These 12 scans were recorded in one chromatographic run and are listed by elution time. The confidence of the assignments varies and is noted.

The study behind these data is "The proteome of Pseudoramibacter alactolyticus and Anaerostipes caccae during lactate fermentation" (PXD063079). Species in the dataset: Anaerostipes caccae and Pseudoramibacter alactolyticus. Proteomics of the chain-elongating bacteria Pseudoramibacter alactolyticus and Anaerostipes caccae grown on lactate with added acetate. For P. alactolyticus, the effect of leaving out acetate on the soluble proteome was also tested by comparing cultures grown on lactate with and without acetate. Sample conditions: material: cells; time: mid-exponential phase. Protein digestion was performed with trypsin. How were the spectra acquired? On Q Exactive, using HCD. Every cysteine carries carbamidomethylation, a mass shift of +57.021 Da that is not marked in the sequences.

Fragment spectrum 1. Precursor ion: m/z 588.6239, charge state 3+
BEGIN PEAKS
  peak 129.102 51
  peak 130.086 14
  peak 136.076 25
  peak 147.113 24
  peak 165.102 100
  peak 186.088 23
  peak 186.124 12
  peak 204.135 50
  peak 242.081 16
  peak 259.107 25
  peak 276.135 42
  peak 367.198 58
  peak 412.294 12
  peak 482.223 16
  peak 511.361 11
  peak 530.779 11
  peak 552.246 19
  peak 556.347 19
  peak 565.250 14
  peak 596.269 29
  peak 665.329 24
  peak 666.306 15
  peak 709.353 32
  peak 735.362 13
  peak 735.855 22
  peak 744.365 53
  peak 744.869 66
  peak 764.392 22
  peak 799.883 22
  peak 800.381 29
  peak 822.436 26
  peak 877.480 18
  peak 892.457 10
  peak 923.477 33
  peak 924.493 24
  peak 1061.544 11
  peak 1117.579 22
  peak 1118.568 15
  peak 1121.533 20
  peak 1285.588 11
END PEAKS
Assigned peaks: 129.102 = y1-H2O, 130.086 = y1-NH3, 136.076 = immonium Y, 147.113 = y1, 186.088 = internal-QG, 186.124 = y2-H2O, 204.135 = y2, 259.107 = b2-NH3, 276.135 = b2, 367.198 = y3, 482.223 = y4, 530.779 = y9++, 596.269 = y5, 709.353 = y6, 735.362 = y15-H2O++, 735.855 = y15-NH3++, 744.365 = y15++, 744.869 = y15++ M+1, 822.436 = y7, 923.477 = y8
Best hit: FQGGANAGHTIINDYGK selected as M+1
Confidence in the match: 99%
Also possible: none in contention

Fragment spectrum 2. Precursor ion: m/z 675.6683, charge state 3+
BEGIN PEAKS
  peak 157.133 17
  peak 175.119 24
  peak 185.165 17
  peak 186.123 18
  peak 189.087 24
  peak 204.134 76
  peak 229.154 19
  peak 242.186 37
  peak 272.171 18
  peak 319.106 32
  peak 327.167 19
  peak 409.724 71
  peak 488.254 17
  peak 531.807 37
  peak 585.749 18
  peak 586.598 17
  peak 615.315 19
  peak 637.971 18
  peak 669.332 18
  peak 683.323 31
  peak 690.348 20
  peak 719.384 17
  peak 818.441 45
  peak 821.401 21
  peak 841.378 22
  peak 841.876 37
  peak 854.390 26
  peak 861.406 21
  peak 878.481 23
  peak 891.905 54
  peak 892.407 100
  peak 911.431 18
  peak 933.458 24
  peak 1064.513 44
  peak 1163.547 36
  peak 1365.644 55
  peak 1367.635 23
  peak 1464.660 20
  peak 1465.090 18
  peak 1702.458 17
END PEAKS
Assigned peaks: 186.123 = y2-H2O, 204.134 = y2, 242.186 = b2, 319.106 = internal-TGC, 409.724 = y7++, 669.332 = precursor-H2O+++, 683.323 = y12++, 818.441 = y7, 841.378 = y15++, 841.876 = y15++ M+1, 861.406 = b8, 891.905 = y16++, 892.407 = y16++ M+1, 933.458 = y8, 1064.513 = y9, 1365.644 = y12
Best hit: LKTGCVSDVMDLRTEDGK selected as M+1
Confidence in the match: 90%
Also possible: none in contention

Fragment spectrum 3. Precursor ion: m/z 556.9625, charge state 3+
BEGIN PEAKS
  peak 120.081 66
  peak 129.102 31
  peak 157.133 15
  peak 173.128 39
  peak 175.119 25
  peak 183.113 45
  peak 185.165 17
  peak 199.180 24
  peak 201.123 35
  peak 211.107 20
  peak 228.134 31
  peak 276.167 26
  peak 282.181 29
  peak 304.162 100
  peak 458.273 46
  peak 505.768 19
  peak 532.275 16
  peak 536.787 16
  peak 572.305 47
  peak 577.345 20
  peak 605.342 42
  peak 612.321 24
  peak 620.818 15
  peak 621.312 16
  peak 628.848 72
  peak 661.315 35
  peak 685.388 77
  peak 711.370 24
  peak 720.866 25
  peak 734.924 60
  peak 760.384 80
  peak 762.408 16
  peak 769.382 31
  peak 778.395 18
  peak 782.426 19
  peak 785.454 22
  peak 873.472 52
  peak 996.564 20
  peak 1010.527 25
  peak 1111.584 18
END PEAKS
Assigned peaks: 175.119 = y1, 211.107 = b2-NH3, 228.134 = b2, 304.162 = y2, 505.768 = y8++, 532.275 = y4, 620.818 = y10++, 661.315 = y5, 720.866 = y12++, 760.384 = y6, 769.382 = y13-NH3++, 873.472 = y7, 1010.527 = y8, 1111.584 = y9
Best hit: LNTVETHLVEIDER selected as M+1
Confidence in the match: 99%
Also possible: none in contention

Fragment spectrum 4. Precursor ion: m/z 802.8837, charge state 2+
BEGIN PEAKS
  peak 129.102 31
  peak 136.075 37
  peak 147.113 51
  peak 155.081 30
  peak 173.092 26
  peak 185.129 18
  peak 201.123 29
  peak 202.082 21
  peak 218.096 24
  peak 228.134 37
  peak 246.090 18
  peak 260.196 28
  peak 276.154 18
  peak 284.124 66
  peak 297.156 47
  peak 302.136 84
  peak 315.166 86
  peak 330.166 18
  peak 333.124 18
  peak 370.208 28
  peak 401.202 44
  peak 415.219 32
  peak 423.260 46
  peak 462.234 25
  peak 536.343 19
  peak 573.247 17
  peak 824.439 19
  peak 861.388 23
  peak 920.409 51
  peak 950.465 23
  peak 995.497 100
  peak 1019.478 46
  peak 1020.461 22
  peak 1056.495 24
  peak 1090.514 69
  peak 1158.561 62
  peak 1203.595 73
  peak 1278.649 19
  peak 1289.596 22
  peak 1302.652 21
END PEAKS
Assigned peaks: 129.102 = y1-H2O, 136.075 = immonium Y, 147.113 = y1, 201.123 = b2, 260.196 = y2, 297.156 = b3-H2O, 315.166 = b3, 333.124 = internal-SNM, 423.260 = y3, 536.343 = y4, 824.439 = y6, 995.497 = y8, 1158.561 = y9, 1289.596 = y10
Best hit: LSNMYGNCQIYLK selected as M+1
Confidence in the match: 99%
Also possible: none in contention

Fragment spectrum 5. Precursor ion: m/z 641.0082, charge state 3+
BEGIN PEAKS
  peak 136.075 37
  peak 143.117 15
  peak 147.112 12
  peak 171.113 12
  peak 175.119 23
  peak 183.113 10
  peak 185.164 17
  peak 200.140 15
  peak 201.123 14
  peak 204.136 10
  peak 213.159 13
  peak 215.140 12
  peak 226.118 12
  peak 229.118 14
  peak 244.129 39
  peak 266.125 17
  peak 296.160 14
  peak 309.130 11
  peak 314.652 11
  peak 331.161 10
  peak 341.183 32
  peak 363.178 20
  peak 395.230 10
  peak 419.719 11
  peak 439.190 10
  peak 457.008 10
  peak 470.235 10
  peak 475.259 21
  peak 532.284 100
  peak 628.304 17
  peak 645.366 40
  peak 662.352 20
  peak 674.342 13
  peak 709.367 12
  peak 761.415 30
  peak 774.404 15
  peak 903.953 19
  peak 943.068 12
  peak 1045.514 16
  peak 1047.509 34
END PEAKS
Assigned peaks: 136.075 = immonium Y, 143.117 = internal-LG-CO, 171.113 = internal-LG, 175.119 = y1, 183.113 = b2-NH3, 185.164 = internal-IV-CO, 200.140 = b2, 201.123 = internal-DI-CO, 213.159 = internal-IV, 226.118 = internal-GSV-H2O, 229.118 = internal-DI, 244.129 = internal-GSV, 475.259 = y5, 532.284 = y6, 645.366 = y7, 662.352 = b6, 761.415 = b7, 774.404 = y8, 1047.509 = y11
Best hit: AKAYDIVLN[Deamidated]GTELGGGSVR
Confidence in the match: 90%
Also possible: none in contention

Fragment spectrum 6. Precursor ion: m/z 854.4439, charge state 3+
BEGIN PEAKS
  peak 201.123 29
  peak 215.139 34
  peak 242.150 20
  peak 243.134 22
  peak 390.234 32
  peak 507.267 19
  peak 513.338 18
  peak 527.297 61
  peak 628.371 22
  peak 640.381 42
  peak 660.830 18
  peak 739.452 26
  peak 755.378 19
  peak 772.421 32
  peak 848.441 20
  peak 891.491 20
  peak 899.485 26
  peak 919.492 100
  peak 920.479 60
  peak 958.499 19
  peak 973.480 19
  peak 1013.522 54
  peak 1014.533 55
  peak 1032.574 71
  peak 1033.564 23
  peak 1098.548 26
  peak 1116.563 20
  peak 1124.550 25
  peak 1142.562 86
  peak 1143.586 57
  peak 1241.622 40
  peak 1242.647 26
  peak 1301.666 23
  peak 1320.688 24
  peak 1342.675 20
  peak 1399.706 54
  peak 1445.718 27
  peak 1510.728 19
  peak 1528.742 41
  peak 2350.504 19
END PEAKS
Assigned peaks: 201.123 = internal-SI, 215.139 = internal-IE-CO, 243.134 = internal-IE, 390.234 = y4, 507.267 = y9++, 513.338 = b5, 527.297 = y5, 628.371 = b6, 640.381 = y6, 739.452 = y7, 772.421 = b8, 848.441 = precursor-NH3+++, 891.491 = a9, 899.485 = y8, 919.492 = b9, 1013.522 = y9, 1014.533 = y9 M+1, 1032.574 = b10, 1116.563 = y21++, 1124.550 = y10-H2O, 1142.562 = y10, 1143.586 = b11-H2O, 1241.622 = y11, 1301.666 = b13-H2O, 1342.675 = y12, 1399.706 = y13, 1510.728 = y14-H2O, 1528.742 = y14
Best hit: KSIIADGSFIEGTVENCVIHSGVK selected as M+1
Confidence in the match: 99%
Also possible: none in contention

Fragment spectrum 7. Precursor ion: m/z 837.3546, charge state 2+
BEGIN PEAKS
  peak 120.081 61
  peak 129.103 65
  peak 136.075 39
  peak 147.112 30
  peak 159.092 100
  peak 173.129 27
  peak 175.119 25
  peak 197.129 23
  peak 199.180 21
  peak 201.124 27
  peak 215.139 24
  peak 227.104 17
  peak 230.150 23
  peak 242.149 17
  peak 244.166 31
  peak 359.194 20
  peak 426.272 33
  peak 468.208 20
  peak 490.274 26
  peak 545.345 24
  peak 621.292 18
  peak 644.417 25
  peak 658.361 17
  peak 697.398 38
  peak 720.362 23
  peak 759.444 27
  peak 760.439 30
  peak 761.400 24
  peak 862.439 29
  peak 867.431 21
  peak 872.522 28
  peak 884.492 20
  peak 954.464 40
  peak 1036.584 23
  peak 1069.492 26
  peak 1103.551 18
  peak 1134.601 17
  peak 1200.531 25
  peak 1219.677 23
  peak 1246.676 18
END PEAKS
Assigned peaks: 120.081 = immonium F, 129.103 = y1-H2O, 147.112 = y1, 159.092 = immonium W, 621.292 = y5, 720.362 = y6, 867.431 = y7, 954.464 = y8, 1069.492 = y9, 1200.531 = y10
Best hit: GDWNMDSFVDDMIK selected as M+1
Confidence in the match: 98%
Also possible: none in contention

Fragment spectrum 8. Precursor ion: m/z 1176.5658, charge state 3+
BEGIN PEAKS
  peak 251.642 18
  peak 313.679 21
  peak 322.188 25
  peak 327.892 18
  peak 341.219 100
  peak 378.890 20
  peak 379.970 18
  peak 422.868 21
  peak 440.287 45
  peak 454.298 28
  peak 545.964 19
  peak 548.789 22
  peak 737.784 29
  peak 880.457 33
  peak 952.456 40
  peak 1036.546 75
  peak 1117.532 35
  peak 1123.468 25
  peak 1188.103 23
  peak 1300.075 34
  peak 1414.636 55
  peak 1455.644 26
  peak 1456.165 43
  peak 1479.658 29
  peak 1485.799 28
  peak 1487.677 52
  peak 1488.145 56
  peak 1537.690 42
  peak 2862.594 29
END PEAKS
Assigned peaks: 322.188 = y2, 341.219 = b3, 440.287 = internal-NILV, 454.298 = b4, 880.457 = y8, 952.456 = y17++, 1036.546 = y10, 1117.532 = y20++, 1414.636 = y25++, 1479.658 = y26-NH3++, 1488.145 = y26++, 1537.690 = y27++
Best hit: INILVFDN[Deamidated]CGFGCINNLQM[Oxidation]NHGVGSLATEFR
Confidence in the match: 60%
Also possible: INILVFDNCGFGCINNLQM[Oxidation]NHGVGSLATEFR selected as M+1 - 25%; anything else - 15%

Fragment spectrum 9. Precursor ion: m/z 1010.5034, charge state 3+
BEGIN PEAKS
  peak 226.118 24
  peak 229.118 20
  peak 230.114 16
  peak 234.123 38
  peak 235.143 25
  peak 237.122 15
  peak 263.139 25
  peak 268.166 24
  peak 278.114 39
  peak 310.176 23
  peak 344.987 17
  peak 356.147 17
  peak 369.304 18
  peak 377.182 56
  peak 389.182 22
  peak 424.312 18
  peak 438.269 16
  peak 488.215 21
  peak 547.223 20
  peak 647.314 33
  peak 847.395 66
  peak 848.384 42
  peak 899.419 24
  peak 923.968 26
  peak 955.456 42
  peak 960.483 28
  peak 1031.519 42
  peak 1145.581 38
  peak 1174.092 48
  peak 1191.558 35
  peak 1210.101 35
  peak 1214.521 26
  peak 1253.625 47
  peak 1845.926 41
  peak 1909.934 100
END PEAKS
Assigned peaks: 226.118 = internal-AGP, 235.143 = a2, 263.139 = b2, 268.166 = internal-PAV, 310.176 = y2, 356.147 = internal-PEE, 377.182 = b3, 955.456 = y16++, 1145.581 = y20++, 1174.092 = y21++, 1214.521 = y10
Best hit: VYNFSAGPAVLPEEVLKEAAEEM[Oxidation]LDYK selected as M+1
Confidence in the match: 90%
Also possible: none in contention

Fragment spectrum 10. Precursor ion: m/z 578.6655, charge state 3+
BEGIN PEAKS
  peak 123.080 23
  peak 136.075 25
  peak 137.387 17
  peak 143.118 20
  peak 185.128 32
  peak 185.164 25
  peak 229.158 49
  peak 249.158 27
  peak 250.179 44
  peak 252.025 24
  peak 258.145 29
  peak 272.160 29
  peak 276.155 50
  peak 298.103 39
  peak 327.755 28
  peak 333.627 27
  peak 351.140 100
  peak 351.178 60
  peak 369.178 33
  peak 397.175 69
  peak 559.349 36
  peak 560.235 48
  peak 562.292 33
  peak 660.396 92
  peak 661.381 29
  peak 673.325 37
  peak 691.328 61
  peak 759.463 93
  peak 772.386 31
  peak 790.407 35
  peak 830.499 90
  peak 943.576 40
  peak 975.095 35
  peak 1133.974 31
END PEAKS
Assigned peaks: 136.075 = immonium Y, 185.128 = internal-IA, 258.145 = y2-H2O, 272.160 = internal-AVT, 276.155 = y2, 298.103 = b3-H2O, 397.175 = b4-H2O, 559.349 = y5, 560.235 = b5-H2O, 660.396 = y6, 673.325 = b6-H2O, 691.328 = b6, 759.463 = y7, 772.386 = b7-H2O, 790.407 = b7, 830.499 = y8, 943.576 = y9
Best hit: EADVYIVIAVTGIIEK selected as M+1
Confidence in the match: 90%
Also possible: none in contention

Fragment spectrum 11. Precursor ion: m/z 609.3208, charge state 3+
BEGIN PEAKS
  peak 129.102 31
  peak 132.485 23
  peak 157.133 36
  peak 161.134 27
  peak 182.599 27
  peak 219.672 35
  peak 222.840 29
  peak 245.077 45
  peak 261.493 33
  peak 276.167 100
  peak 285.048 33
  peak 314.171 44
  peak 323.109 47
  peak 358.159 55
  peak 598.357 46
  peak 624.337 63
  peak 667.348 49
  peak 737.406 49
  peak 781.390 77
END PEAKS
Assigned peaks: 245.077 = b2, 276.167 = y2, 314.171 = internal-IEA, 358.159 = b3, 667.348 = y5, 781.390 = y6
Best hit: DEIIEALFLNYIDTR selected as M+1
Confidence in the match: 90%
Also possible: none in contention

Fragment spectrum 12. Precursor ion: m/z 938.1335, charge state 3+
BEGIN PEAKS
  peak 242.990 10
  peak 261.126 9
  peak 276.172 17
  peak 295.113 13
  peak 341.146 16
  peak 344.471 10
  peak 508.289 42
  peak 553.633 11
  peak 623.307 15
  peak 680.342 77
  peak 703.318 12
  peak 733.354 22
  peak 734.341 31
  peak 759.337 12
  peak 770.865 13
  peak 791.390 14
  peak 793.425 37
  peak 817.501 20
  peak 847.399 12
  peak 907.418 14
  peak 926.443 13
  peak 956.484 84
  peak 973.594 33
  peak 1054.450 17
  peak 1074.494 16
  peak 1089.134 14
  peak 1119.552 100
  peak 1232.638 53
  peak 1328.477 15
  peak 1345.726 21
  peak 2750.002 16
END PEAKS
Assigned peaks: 261.126 = internal-M[Oxidation]L, 276.172 = b2, 295.113 = internal-FM[Oxidation], 341.146 = internal-DPQ, 508.289 = y4, 680.342 = y6, 733.354 = b6, 793.425 = y7, 956.484 = y8, 1119.552 = y9, 1232.638 = y10, 1345.726 = y11
Best hit: FKENVDPQDVFM[Oxidation]LLYYLGDGYLR selected as M+1
Confidence in the match: 65%
Also possible: FKENVDPQ[Deamidated]DVFM[Oxidation]LLYYLGDGYLR - 10%; FKENVDP[Oxidation]QDVFMLLYYLGDGYLR selected as M+1 - 5%; FKEN[Deamidated]VDPQDVFM[Oxidation]LLYYLGDGYLR - 5%